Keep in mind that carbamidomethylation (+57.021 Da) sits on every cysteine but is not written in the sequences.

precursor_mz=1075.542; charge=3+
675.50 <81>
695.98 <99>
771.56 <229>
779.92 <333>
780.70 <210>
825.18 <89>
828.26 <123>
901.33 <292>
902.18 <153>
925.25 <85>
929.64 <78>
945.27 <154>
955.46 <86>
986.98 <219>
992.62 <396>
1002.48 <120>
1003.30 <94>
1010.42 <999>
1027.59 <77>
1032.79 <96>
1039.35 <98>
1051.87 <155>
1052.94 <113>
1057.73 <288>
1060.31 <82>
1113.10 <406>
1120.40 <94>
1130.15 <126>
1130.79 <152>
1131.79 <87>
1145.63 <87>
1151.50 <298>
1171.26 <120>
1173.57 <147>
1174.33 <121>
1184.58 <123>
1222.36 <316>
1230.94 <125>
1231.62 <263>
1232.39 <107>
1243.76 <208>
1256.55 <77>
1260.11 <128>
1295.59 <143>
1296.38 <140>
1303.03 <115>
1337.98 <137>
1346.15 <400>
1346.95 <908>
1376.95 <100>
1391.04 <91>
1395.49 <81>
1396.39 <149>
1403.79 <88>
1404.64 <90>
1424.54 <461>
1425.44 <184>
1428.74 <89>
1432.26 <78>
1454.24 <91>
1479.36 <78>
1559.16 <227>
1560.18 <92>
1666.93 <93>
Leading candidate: EGMTSDTYTK(+8)VDDSQPAFINDILK(+8)VEGVK(+8) [strong]
PTMs: a heavy SILAC label on K10, a heavy SILAC label on K24 and a heavy SILAC label on K29
Matched intensity: 16%
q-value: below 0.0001
Protein: Uncharacterized protein (NWMN_1341, A0A0H3KCR3)
Observed mass: 3223.604 Da
Order not fixed by the main ion series: G2-M3, S5-D6, T7-T9, K10-V11, D13-Q15, P16-A17, N20-L23, K24-K29
Interpreted peaks:
  779.92 y14^2
  1243.76 y11
  945.27 y17^2
  1130.79 y10
  1002.48 y18^2
  1303.03 y23^2
  695.98 y12^2 or y19-H2O^3
  1032.79 y28^3
  1120.40 y20^2
  1666.93 b15
  1391.04 y12
  1454.24 y26^2
  1403.79 y25^2
  1131.79 y10 M+1
  675.50 y6

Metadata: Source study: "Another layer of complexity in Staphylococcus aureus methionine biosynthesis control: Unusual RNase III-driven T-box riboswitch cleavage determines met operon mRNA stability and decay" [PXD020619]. The analysed material came from Staphylococcus aureus subsp. aureus str. Newman. The peptides come from proteins digested with trypsin. Fragmentation was done with CID. Low-resolution MS/MS; allow 0.5 m/z on fragment masses.